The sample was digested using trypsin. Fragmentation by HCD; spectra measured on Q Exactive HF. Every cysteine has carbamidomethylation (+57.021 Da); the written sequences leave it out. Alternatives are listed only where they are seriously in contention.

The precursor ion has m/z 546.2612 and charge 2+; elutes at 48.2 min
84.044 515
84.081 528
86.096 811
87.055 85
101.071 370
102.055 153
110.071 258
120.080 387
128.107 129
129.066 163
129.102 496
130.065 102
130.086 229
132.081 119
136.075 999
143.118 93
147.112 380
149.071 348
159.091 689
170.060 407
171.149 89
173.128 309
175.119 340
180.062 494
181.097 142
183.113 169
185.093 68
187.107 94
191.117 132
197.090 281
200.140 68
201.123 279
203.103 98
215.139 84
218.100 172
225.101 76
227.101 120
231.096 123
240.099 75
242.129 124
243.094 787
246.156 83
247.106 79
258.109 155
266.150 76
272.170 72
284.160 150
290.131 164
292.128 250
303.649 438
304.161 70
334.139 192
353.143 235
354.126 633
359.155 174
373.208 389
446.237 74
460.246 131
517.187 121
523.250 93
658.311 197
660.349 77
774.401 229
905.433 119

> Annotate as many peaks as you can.
84.044 [imm(E-H2O)], 84.081 [imm(K-NH3)], 86.096 [imm(L/I)], 87.055 [imm(N)], 102.055 [imm(E)], 129.102 [y1-H2O], 130.086 [y1-NH3], 147.112 [y1], 159.091 [imm(W)], 290.131 [a2], 373.208 [y3], 460.246 [y4], 660.349 [y6], 774.401 [y7], 905.433 [y8]

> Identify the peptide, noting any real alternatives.
WMNSLSPEK [very high, 99%]

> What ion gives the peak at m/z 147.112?
m/z 147.112 represents y1, namely the last residue (K), charge 1+.

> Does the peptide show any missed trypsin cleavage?
No.